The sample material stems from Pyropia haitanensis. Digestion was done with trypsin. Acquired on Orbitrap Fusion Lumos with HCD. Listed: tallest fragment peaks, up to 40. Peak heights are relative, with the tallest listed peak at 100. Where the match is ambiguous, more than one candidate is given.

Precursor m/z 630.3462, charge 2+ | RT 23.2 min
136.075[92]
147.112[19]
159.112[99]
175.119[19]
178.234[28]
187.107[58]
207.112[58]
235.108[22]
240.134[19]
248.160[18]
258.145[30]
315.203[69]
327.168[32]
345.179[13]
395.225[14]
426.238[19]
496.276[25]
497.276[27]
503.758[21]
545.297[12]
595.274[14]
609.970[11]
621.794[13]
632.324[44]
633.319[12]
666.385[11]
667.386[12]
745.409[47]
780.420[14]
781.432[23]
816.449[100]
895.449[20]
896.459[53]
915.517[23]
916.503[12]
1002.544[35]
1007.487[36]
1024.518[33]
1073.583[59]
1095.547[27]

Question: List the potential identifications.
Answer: SVASVALSTEPAK - 0.99

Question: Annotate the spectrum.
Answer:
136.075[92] [unassigned]
147.112[19] [y1]
159.112[99] [a2]
175.119[19] [unassigned]
178.234[28] [unassigned]
187.107[58] [b2]
207.112[58] [unassigned]
235.108[22] [unassigned]
240.134[19] [b3-H2O]
248.160[18] [unassigned]
258.145[30] [b3]
315.203[69] [y3]
327.168[32] [b4-H2O]
345.179[13] [b4]
395.225[14] [unassigned]
426.238[19] [b5-H2O]
496.276[25] [unassigned]
497.276[27] [b6-H2O]
503.758[21] [unassigned]
545.297[12] [y5]
595.274[14] [unassigned]
609.970[11] [unassigned]
621.794[13] [unassigned]
632.324[44] [y6]
633.319[12] [unassigned]
666.385[11] [unassigned]
667.386[12] [unassigned]
745.409[47] [y7]
780.420[14] [unassigned]
781.432[23] [unassigned]
816.449[100] [b9]
895.449[20] [unassigned]
896.459[53] [unassigned]
915.517[23] [y9]
916.503[12] [unassigned]
1002.544[35] [y10]
1007.487[36] [unassigned]
1024.518[33] [b11-H2O]
1073.583[59] [y11]
1095.547[27] [unassigned]
Probable second peptide in the scan: YAQDNGLTFTK (2+), giving 235.108 -> b2 | 248.160 -> y2 | 496.276 -> y4 | 666.385 -> y6 | 780.420 -> y7 | 895.449 -> y8